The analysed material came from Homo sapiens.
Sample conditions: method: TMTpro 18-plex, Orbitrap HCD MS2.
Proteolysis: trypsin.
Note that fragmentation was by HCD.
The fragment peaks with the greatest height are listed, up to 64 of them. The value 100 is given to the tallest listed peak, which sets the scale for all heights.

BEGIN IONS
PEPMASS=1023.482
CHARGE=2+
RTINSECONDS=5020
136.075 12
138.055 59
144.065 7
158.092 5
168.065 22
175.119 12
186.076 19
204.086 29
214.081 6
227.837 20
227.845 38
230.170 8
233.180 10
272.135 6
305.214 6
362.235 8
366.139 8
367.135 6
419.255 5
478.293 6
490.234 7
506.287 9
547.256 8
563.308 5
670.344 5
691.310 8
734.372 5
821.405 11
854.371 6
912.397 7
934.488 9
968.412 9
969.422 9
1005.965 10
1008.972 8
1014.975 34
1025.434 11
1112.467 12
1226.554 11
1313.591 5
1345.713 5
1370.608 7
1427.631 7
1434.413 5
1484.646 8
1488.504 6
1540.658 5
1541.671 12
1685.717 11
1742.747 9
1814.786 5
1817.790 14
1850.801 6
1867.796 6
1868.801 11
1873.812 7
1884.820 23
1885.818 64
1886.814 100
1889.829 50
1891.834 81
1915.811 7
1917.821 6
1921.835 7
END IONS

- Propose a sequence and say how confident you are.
  [+304.2071]-GGSGGGGSISGGGYGSGGGSGGR
P(correct): 99%
Competing matches: none in contention

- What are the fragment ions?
  175.119 [y1], 1112.467 [y14], 136.075 [immonium Y], 1025.434 [y13], 821.405 [b8], 969.422 [y12 isotope], 968.412 [y12], 934.488 [b9], 506.287 [b3], 362.235 [b1], 547.256 [y7], 691.310 [y9], 490.234 [y6], 478.293 [a3], 305.214 [cleaved tag], 854.371 [y10], 272.135 [y3-NH3], 563.308 [b4], 1540.658 [y20], 734.372 [b7], 419.255 [b2], 158.092 [y1-NH3]